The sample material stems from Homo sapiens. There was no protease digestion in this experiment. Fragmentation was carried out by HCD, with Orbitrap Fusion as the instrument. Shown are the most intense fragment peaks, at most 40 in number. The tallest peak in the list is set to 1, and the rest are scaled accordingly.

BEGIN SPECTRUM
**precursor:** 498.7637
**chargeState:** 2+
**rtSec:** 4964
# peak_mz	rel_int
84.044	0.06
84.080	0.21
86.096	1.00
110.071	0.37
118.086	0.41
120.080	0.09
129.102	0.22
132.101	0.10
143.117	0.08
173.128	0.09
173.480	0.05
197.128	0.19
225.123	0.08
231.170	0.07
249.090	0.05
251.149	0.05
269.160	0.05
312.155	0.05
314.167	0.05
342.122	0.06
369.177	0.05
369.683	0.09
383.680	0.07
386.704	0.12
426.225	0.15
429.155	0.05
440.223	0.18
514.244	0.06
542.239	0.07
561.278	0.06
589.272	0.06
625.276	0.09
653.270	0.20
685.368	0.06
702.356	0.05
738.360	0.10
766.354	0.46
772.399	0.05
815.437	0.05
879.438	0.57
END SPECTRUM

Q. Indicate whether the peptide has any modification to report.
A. Yes, this peptide carries cyclisation to pyroglutamate on the N-terminus and oxidation on M5.

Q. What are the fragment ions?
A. 118.09 y1; 231.17 y2; 685.37 y6; 772.40 y7; 386.70 y7^2+; 225.12 b2; 312.16 b3; 369.18 b4; 653.27 b6; 766.35 b7; 383.68 b7^2+; 879.44 b8; 440.22 b8^2+; 589.27 b6-CH4SO; 702.36 b7-CH4SO; 815.44 b8-CH4SO; 84.04 a1; 197.13 a2; 625.28 a6; 738.36 a7; 251.15 int(HL); 342.12 int(GM[+15.9949]H); 429.16 int(SGM[+15.9949]H); 86.10 L/I immonium; 110.07 H immonium

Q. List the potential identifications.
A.
1. [-17.0265]-QLSGM[+15.9949]HLLV (0.99)

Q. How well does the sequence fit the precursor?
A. The theoretical m/z is 498.7628, which gives an error of +1.8 ppm.

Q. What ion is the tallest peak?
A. m/z 86.096 represents L/I immonium, namely the immonium ion of leucine or isoleucine.

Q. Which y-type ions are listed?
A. y1, y2, y6 and y7.